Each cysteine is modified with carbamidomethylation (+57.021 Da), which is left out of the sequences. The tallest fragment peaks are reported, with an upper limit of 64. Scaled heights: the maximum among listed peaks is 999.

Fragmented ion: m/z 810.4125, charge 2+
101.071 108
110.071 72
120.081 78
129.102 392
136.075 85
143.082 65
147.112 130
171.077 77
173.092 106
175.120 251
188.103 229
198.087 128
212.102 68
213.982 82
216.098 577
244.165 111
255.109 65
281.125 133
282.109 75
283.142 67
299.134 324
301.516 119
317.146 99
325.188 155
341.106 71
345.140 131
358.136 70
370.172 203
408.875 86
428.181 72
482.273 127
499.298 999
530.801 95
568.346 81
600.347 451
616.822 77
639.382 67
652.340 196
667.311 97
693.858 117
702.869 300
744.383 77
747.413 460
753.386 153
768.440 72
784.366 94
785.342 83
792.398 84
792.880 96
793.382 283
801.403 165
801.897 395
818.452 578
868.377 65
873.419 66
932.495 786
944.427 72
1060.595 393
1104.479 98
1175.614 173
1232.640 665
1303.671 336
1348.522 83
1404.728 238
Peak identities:
y1	175.12
y5	499.30
y6	600.35
y7	747.41
y8	818.45
y9	932.50
y10	1060.60
y10++	530.80
y11	1175.61
y12	1232.64
y12++	616.82
y13	1303.67
y13++	652.34
y14	1404.73
y14++	702.87
y15++	753.39
b2	216.10
b3	317.15
b9	873.42
y5-NH3	482.27
y14-H2O++	693.86
y15-H2O++	744.38
b2-H2O	198.09
b3-H2O	299.13
b4-H2O	370.17
b5-NH3	428.18
b8-H2O	784.37
b8-NH3	785.34
b11-NH3	1104.48
a2	188.10
prec-H2O++	801.40
prec-NH3++	801.90
internal TA	173.09
internal PGG	212.10
internal PGGL	325.19
internal TAGD	345.14
immonium F	120.08
Top hit: NTTAGDKNAFTPGGLR
Match confidence: 99%
Alternatives: none
Elemental formula: C68H110N22O24 | Calculated mass: 1618.8063 Da | Intensity explained: 77% | Backbone bonds with an ion: 12 of 15 | From protein: Serine hydroxymethyltransferase (DPMN_127942, A0A9D4JZN4) | Location: 388-403 | Order not shown by the fragments: P12-L15

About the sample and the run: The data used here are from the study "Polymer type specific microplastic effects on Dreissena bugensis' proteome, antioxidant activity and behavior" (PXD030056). organism=Dreissena rostriformis bugensis. The sample: material: digestive gland. Protein cleavage by trypsin. Source instrument: Q Exactive HF-X.